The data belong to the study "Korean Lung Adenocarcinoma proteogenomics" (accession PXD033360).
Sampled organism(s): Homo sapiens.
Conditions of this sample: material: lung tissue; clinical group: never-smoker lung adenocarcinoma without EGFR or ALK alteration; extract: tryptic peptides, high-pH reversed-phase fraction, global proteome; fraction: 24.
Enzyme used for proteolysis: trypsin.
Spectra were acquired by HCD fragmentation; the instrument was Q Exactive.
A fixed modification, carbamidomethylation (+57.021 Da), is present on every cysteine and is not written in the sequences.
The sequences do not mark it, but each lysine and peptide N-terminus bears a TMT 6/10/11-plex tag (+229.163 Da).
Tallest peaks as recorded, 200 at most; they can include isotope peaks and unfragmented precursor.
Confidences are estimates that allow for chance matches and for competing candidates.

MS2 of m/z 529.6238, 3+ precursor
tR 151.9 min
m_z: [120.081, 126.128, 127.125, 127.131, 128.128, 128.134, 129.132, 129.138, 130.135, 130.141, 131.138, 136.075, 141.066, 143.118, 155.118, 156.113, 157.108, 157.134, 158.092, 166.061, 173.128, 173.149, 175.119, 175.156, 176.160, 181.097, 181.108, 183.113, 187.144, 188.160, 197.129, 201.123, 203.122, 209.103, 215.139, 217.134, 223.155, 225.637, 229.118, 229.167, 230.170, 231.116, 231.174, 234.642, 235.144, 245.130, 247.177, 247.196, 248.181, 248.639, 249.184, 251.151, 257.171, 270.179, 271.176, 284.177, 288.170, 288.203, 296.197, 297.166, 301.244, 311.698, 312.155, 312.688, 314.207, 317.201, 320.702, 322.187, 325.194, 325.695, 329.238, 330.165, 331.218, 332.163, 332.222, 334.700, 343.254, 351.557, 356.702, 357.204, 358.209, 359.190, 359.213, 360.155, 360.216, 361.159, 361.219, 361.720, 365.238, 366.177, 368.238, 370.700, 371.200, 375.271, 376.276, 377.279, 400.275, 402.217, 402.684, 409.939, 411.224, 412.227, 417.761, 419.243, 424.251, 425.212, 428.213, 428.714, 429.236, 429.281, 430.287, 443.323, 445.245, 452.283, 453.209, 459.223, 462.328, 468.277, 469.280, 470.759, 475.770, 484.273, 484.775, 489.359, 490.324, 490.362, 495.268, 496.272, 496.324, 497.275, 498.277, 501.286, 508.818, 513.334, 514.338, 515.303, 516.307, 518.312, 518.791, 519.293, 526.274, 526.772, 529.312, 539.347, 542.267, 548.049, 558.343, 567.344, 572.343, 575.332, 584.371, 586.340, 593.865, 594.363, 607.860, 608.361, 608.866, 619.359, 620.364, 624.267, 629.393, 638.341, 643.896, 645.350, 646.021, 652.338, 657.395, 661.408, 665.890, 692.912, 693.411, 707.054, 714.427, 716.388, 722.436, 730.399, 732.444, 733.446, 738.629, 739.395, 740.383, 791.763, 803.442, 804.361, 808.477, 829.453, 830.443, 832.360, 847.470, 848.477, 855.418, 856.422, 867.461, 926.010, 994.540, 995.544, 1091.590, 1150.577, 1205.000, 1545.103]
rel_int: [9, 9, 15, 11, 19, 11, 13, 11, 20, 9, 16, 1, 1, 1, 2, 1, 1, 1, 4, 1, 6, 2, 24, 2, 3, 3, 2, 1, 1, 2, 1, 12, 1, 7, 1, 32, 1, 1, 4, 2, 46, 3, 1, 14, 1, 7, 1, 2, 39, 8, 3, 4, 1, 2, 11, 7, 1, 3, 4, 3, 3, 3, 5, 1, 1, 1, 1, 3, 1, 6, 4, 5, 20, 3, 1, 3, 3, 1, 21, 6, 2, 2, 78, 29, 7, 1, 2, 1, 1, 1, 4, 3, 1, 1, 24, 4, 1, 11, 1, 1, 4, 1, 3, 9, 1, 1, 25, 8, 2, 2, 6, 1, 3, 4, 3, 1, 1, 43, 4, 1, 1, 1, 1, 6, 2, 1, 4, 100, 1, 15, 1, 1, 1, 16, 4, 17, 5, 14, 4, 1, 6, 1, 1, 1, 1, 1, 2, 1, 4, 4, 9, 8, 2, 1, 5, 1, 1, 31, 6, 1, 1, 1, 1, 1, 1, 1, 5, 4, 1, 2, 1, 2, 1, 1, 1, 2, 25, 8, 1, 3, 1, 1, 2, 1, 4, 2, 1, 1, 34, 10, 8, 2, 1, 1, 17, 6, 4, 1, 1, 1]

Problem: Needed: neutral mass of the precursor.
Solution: 1585.850 Da, i.e. (m/z − 1.00728) × 3.

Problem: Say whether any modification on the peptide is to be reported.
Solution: No modifications to list.

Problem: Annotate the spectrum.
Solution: imm(F) 120.08, reporter 126.13, reporter 127.13, reporter 127.13, reporter 128.13, reporter 128.13, reporter 129.13, reporter 129.14, reporter 130.14, reporter 130.14, reporter 131.14, y1-18 157.11, y1-17 158.09, TV-28 internal 173.13, y1 175.12, TV-18 internal 183.11, IT-28 internal 187.14, IT-18 internal 197.13, TV internal 201.12, VM-28 internal 203.12, IT internal 215.14, PF-28 internal 217.13, DI internal 229.12, cleaved tag 230.17, VM internal 231.12, cleaved tag iso1 231.17, PF internal 245.13, b2^2 248.64, y2-17 271.18, y2 288.20, ITV-18 internal 296.20, b3^2 297.17, DIT-18 internal 312.16, ITV internal 314.21, DIT internal 330.17, a1 331.22, TVM internal 332.16, a1 iso1 332.22, b1 359.21, PFD internal 360.16, b1 iso1 360.22, PFD internal iso1 361.16, b1 iso2 361.22, b4^2 370.70, b4^2 iso1 371.20, y3-17 402.22, y3 419.24, b5^2 428.21, b5^2 iso1 428.71, DITV internal 429.24, ITVM internal 445.25, a2 468.28, a2 iso1 469.28, b2 496.27, b2 iso1 497.28, b2 iso2 498.28, y4-17 501.29, y4 518.31, b7-18^2 526.27, b7-18^2 iso1 526.77, y5 619.36, y5 iso1 620.36, y6-18 714.43, y6 732.44, y6 iso1 733.45, y7-18 829.45, y7-17 830.44, y7 847.47, y7 iso1 848.48, b5 855.42, b5 iso1 856.42, y8 994.54, y8 iso1 995.54, y9 1091.59

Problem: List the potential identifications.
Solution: EHPFDITVMIR
Probability correct: 0.99